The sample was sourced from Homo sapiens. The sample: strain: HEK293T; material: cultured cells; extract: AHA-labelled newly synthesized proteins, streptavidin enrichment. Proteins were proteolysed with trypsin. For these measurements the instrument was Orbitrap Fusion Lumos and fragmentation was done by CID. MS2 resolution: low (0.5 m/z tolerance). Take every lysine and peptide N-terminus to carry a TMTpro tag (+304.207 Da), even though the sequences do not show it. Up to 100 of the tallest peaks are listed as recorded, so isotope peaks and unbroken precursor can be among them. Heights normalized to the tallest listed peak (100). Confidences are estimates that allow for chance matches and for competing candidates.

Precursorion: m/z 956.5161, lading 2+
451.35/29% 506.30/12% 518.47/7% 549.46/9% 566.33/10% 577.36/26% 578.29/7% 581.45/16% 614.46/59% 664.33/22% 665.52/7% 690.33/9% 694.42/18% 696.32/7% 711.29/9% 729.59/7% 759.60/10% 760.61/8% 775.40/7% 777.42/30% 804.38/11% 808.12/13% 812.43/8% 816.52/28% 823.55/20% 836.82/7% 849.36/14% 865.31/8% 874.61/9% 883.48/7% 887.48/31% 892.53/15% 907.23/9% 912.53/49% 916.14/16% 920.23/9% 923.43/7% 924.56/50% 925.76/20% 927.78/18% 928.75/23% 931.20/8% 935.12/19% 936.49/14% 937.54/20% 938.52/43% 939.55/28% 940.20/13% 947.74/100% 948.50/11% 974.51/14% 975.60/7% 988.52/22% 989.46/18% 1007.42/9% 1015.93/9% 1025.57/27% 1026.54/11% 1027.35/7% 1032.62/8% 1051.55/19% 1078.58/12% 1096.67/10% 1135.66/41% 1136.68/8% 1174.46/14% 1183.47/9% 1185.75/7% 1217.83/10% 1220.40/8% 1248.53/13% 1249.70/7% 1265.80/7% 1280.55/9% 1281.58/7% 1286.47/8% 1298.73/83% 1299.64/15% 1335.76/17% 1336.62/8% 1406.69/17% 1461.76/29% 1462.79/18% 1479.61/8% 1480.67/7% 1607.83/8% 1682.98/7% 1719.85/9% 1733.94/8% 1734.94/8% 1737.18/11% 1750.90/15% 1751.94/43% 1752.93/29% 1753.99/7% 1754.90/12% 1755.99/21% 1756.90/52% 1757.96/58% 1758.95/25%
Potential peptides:
- NSASLFTASDYK, 0.99
Modifications: only the fixed ones
Monoisotopic mass: 1911.0235 Da
Mass error: -3.1 ppm
Matched intensity: 42%
Cleavages seen: 10 of 11
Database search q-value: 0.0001
Protein match: Mortality factor 4-like protein 2 (MORF4L2, Q15014)
Protein positions: 266-277
Protein's organism: Homo sapiens
Precursor neutral mass: 1911.018 Da
Order not fixed by the main ion series: N1-S2
Annotation: 451.35 y1; 614.46 y2; 729.59 y3; 816.52 y4; 887.48 y5; 988.52 y6; 1135.66 y7; 1335.76 y9; 1406.69 y10; 506.30 b2; 577.36 b3; 664.33 b4; 777.42 b5; 924.56 b6; 1025.57 b7; 1096.67 b8; 1298.73 b10; 1461.76 b11; 1078.58 b8-H2O; 549.46 a3; 947.74 precursor-H2O++; 578.29 b3 isotope; 665.52 b4 isotope; 989.46 y6 isotope; 1026.54 b7 isotope; 1136.68 y7 isotope; 1299.64 b10 isotope; 1336.62 y9 isotope; 1462.79 b11 isotope